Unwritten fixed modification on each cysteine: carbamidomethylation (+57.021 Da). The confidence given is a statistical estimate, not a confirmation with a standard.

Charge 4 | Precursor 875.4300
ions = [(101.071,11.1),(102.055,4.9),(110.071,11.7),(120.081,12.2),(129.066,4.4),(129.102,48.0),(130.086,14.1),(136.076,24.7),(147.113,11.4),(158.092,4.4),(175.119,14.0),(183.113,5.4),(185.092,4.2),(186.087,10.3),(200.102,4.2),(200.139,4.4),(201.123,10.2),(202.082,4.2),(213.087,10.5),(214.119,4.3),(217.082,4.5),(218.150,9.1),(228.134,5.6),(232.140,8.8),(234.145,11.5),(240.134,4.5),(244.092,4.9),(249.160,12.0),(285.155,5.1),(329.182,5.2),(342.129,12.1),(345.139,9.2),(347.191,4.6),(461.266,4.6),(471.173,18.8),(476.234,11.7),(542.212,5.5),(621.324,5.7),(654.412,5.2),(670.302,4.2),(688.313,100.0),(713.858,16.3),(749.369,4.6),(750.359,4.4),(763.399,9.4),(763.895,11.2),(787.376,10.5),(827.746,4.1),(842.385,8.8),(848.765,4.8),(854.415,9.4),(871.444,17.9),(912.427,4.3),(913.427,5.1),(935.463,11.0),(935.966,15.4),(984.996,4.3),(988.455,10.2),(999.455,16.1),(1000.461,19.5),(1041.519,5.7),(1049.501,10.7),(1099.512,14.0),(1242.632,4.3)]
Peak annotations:
  147.113 y1 +K
  218.150 y2 +A
  347.191 y3 +E
  476.234 y4 +E
  688.313 y6 +PD
  787.376 y7 +V
  988.455 y9 +NS
  654.412 b5
  1041.519 b8 +EEE
  621.324 b10(2+) +SL
  713.858 b12(2+) +GQ
  763.399 b13(2+) +V
  871.444 b15(2+) +TD
  935.463 b16(2+) +Q
  984.996 b17(2+) +V
  129.102 y1-H2O
  130.086 y1-NH3
  200.139 y2-H2O
  201.123 y2-NH3
  329.182 y3-H2O
  670.302 y6-H2O
  158.092 int GQ-CO
  185.092 int PD-CO
  186.087 int GQ
  200.102 int AQ
  202.082 int NS
  213.087 int PD
  214.119 int VN
  217.082 int ES
  228.134 int QV
  244.092 int DQ
  285.155 int GQV
  342.129 int PDE
  345.139 int TDQ
  471.173 int PDEE
  101.071 imm. Q
  102.055 imm. E
  763.895 b13(2+) 13C
  935.966 b16(2+) 13C
Suggested sequence: LRQKQEEESLGQVTDQVEVNAQNSVPDEEAK isolated at M+1
Match probability: 70%
Other possibilities: LRQKQEEESLGQVTDQVEVN(deam)AQNSVPDEEAK (10%); LRQKQEEESLGQVTDQVEVNAQ(deam)NSVPDEEAK (5%)
Taxon: Homo sapiens

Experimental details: The origin of the sample is Homo sapiens. Proteome profiling of primary human endothelial cells and fibroblasts activated with interleukin 1-beta, fractionated into secreted, cytoplasmic and nuclear proteins and quantified label-free. This dataset holds the nuclear protein fraction of untreated (control) normal human dermal fibroblasts. Experimental condition: material: primary fibroblasts; treatment: untreated control; extract: nuclear protein fraction; method: LC-MS/MS Q Exactive, data-dependent, label-free. The peptides result from digestion with trypsin. The method of fragmentation was HCD.